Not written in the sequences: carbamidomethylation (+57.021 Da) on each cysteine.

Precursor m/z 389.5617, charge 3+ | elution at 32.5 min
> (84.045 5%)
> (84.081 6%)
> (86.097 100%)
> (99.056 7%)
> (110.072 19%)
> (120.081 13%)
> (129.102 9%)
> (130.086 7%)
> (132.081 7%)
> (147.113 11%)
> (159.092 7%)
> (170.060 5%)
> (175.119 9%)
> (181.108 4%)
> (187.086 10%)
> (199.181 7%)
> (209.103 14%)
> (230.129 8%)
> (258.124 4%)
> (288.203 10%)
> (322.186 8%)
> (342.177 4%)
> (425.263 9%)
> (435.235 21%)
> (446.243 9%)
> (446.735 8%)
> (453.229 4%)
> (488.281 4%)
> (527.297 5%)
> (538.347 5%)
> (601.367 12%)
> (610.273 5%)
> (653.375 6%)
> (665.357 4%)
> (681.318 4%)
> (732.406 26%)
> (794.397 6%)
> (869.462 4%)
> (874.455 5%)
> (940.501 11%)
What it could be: {"ILAHMLNNIK": "99%"}
Elemental formula: C52H91N15O13S; Mass error: -0.8 ppm; Share of listed intensity explained: 66%; Backbone bonds with an ion: 7 of 9; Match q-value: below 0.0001; From protein: Rho-GTPase-activating protein 8 (SMACR_06590, A0A8S9A0T3); Neutral mass: 1165.663 Da; Stretches of unproven order: N7-I9
Assignments:
86.097,immonium L/I
732.406,y6
435.235,y7^2+
110.072,immonium H
209.103,int. AH
601.367,y5
147.113,y1
940.501,y8
129.102,y1-H2O
322.186,int. LAH
199.181,a2
130.086,y1-NH3
84.081,immonium K-NH3
527.297,y9^2+
488.281,y4
453.229,int. LAHM
342.177,int. LNN
869.462,y7
181.108,int. AH-CO

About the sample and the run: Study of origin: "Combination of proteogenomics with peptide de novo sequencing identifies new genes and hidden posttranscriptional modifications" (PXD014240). Organism(s): Sordaria macrospora. Proteolysis was carried out with trypsin.